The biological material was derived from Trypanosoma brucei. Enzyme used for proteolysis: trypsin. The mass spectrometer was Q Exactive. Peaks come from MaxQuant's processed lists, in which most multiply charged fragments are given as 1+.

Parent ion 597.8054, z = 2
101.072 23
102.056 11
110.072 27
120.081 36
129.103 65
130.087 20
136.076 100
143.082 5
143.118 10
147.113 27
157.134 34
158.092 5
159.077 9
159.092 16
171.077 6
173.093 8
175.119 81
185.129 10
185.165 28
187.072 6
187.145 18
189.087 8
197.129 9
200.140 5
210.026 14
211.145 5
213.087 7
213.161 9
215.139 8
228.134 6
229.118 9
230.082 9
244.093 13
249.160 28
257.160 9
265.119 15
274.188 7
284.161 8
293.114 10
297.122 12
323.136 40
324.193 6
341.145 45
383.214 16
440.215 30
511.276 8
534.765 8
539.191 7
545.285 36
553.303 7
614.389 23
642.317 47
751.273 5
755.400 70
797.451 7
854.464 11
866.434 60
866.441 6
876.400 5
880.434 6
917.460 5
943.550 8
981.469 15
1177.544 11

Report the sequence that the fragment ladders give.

Taking the precursor at m/z 597.8054 with its charge of 2+, we get a neutral mass of 1193.596 Da.

The y-ion series, read from the C-terminus, with a start of 19.018 (water plus a proton):
y1 175.119: +156.101 = R
y3 383.214: +208.095 = a gap (could be A + H, in either order)
y4 511.276: +128.062 = Q
y5 642.317: +131.041 = M
y6 755.400: +113.083 = L/I
y7 854.464: +99.064 = V
Whole peptide (MH+) minus the last y ion: 340.14 = residues left unassigned

The b series goes from the N-terminus, and its starting value is a proton (1.007):
b2 213.087: +212.080 = a gap (could be D + P, in either order)
b3 341.145: +128.058 = Q
b4 440.215: +99.070 = V
b5 553.303: +113.088 = L/I

That gives <gap 212.080>QVLMQ<gap 208.095>R; these steps do not settle the rest. I and L are not distinguished.

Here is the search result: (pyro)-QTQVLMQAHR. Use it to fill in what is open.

212.080 = (pyro)-QT (calculated 212.080)
208.095 = AH (calculated 208.096)
Peptide mass: 1193.598 Da (calculated).

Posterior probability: 99%
Annotation:
y1: 175.119
y6: 755.400
y5: 642.317
b3: 341.145
b3-H2O: 323.136
b4: 440.215
imm. H: 110.072
imm. Q: 101.072
y3: 383.214
y7: 854.464
y4: 511.276
b2: 213.087
b5: 553.303
y1-NH3: 158.092